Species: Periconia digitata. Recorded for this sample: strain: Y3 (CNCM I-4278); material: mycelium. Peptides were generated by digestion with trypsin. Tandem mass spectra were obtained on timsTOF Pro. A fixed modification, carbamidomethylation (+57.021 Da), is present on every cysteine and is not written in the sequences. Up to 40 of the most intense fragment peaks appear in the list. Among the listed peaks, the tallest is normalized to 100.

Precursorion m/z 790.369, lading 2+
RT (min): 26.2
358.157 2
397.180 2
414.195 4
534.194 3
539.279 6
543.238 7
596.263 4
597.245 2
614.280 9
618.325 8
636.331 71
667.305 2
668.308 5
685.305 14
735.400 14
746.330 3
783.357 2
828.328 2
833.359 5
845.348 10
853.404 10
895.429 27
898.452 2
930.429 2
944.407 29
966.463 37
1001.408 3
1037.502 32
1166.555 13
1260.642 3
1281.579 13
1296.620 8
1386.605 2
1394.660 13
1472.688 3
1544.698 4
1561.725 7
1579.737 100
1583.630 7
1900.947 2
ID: GQLDEAACVPGSFTK
Confidence: 99%
Mods: only the fixed ones
Calculated mass: 1578.7348 Da
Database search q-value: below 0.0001
Protein match: Tail specific protease domain-containing protein (PDIGIT_LOCUS2772, A0A9W4U5P7)
Protein's organism: Periconia digitata
Measured neutral mass: 1578.723 Da
Residues whose order the peaks leave open: G1-Q2, G11-K15
Identified fragments: int LDE = 358.16, b4 = 414.20, y5 = 539.28, b5 = 543.24, b6-H2O = 596.26, b6-NH3 = 597.25, b6 = 614.28, y6-H2O = 618.33, y6 = 636.33, b7-H2O = 667.31, b7 = 685.31, y7 = 735.40, b8 = 845.35, y8 = 895.43, b9 = 944.41, y9 = 966.46, y10 = 1037.50, y11 = 1166.56, y12 = 1281.58, y13 = 1394.66, precursor = 1579.74